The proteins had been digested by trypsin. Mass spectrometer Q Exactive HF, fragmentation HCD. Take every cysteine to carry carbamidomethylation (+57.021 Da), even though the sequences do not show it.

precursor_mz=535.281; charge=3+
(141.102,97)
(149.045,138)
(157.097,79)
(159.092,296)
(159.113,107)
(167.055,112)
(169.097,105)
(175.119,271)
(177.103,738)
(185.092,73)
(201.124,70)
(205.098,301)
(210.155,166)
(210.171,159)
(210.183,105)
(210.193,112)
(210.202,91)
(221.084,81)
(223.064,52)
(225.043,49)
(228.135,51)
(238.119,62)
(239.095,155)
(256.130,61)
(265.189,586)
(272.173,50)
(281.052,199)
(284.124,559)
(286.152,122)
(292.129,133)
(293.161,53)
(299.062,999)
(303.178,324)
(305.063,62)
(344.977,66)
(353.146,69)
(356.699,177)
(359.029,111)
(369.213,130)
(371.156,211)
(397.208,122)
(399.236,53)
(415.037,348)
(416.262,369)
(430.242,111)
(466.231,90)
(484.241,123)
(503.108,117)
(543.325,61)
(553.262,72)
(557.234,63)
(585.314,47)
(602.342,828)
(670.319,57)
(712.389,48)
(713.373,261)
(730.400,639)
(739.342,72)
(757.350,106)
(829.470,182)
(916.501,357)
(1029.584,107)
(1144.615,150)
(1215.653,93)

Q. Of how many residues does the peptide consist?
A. The peptide is 14 residues long.

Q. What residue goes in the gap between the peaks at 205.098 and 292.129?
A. Gap 87.031: serine (S), residue mass 87.032.

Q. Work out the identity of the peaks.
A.
| m/z | ion |
|---|---|
| 175.119 | y1 |
| 303.178 | y2 |
| 416.262 | y3 |
| 602.342 | y4 |
| 730.400 | y5 |
| 829.470 | y6 |
| 916.501 | y7 |
| 1029.584 | y8 |
| 1144.615 | y9 |
| 1215.653 | y10 |
| 205.098 | b2 |
| 292.129 | b3 |
| 286.152 | y2-NH3 |
| 399.236 | y3-NH3 |
| 585.314 | y4-NH3 |
| 293.161 | y4-NH3²⁺ |
| 713.373 | y5-NH3 |
| 557.234 | b6-H2O |
| 670.319 | b7-H2O |
| 757.350 | b8-H2O |
| 177.103 | a2 |
| 141.102 | internal PA-CO |
| 157.097 | internal SP-CO |
| 169.097 | internal PA |
| 185.092 | internal SP |
| 201.124 | internal IS |
| 228.135 | internal VQ |
| 238.119 | internal SPA-H2O |
| 256.130 | internal SPA |
| 284.124 | internal PAD |
| 371.156 | internal SPAD |
| 397.208 | internal PADI |
| 484.241 | internal PADIS |
| 159.092 | immonium W |

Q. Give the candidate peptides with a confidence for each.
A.
#1 GFSPADISVQWLQR, probability 0.99

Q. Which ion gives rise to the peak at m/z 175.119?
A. m/z 175.119 is due to y1, that is, the last residue (R), charge 1+.

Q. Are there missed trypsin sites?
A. None.